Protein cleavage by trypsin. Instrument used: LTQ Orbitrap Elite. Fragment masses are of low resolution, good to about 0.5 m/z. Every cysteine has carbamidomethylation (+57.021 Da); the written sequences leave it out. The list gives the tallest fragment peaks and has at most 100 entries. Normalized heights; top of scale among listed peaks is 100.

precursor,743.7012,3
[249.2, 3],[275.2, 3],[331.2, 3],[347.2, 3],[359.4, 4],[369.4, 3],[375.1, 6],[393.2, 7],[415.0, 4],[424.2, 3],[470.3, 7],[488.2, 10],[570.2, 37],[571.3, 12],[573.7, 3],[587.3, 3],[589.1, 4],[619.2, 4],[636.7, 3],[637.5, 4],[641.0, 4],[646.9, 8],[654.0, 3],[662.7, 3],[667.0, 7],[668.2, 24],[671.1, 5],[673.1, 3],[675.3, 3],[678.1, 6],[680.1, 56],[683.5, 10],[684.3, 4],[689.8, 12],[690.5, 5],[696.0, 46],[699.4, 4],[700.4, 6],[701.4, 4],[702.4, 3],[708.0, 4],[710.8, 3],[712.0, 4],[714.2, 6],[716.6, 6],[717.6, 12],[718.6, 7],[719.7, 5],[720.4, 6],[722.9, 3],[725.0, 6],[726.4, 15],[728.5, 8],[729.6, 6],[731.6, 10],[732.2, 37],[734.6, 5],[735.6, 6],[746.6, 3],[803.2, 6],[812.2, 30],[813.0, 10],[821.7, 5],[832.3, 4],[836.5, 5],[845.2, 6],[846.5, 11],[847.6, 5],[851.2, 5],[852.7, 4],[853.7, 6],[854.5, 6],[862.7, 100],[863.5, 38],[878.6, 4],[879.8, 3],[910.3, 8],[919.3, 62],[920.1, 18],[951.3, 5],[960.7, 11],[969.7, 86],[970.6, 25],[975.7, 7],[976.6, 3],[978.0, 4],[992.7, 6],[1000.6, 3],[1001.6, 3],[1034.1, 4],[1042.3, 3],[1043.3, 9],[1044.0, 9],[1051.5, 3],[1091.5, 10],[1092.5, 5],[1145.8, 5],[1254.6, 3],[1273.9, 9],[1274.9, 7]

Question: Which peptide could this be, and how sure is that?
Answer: GSFTLTMHTDYEEFPVVKK
ID confidence: 0.99

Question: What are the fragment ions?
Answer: {"275.2": "y2", "717.6": "y6", "846.5": "y7", "975.7": "y8", "812.2": "y13^2+", "862.7": "y14^2+", "919.3": "y15^2+", "969.7": "y16^2+", "646.9": "y16^3+", "1043.3": "y17^2+", "696.0": "y17^3+", "393.2": "b4", "1091.5": "b10", "1254.6": "b11", "960.7": "y16-H2O^2+", "683.5": "b12-H2O^2+", "488.2": "b5-H2O or y8^2+", "570.2": "y5 or y9^2+", "718.6": "y6 isotope", "847.6": "y7 isotope", "1092.5": "b10 isotope"}

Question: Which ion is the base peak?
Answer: The identity of the m/z 862.7 peak is y14^2+: the last 14 residues (TMHTDYEEFPVVKK), charge 2+.